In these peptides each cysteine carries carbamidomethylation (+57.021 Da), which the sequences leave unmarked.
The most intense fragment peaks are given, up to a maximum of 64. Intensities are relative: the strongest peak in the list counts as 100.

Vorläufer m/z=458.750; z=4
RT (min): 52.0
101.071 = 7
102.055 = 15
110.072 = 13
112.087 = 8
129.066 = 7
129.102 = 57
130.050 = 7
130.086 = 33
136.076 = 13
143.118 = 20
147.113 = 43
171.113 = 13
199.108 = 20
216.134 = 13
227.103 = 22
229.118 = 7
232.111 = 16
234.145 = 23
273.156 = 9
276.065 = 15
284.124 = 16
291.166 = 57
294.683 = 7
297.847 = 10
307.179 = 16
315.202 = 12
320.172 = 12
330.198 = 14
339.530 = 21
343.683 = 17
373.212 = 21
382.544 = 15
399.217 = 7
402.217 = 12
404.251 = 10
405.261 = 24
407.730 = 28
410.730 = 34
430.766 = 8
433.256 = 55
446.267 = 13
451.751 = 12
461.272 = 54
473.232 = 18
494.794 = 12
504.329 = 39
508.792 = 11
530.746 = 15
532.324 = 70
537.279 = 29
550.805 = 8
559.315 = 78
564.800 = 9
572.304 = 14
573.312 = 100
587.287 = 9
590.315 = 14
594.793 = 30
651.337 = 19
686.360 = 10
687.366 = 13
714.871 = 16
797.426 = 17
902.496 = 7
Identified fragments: imm(Q) = 101.07, a1 = 102.06, imm(H) = 110.07, imm(R-NH3) = 112.09, y1-H2O = 129.10, b1 = 130.05, y1-NH3 = 130.09, int GL-CO = 143.12, y1 = 147.11, int GL = 171.11, int PE-CO = 199.11, y2-H2O = 216.13, int PE = 227.10, y2 = 234.15, y3-H2O = 273.16, int PEG = 284.12, y3 = 291.17, b7^3+ = 307.18, b8^3+ = 339.53, b9^3+ = 382.54, b6-NH3^2+ = 402.22, y4 = 404.25, b6^2+ = 410.73, b7-NH3^2+ = 451.75, y5 = 461.27, b8^2+ = 508.79, b9-NH3^2+ = 564.80, y6-H2O = 572.30, b9^2+ = 573.31, y6 = 590.32, b11^2+ = 686.36, y7 = 687.37, b12^2+ = 714.87, b7-NH3 = 902.50
Top hit: [Acetyl]-SQHRLRVPEPEGLGSK
Posterior probability: 99%
Matched intensity: 54%
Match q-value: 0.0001
Organism: Mus musculus
Observed mass: 1830.971 Da

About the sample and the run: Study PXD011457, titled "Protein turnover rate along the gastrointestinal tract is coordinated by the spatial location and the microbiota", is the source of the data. Taxon: Mus musculus. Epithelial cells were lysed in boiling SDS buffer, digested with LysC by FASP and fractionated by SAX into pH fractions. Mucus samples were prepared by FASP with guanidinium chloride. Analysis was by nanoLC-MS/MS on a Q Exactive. Sample conditions: fraction: SAX fraction pH 11. Fragmentation was done with HCD.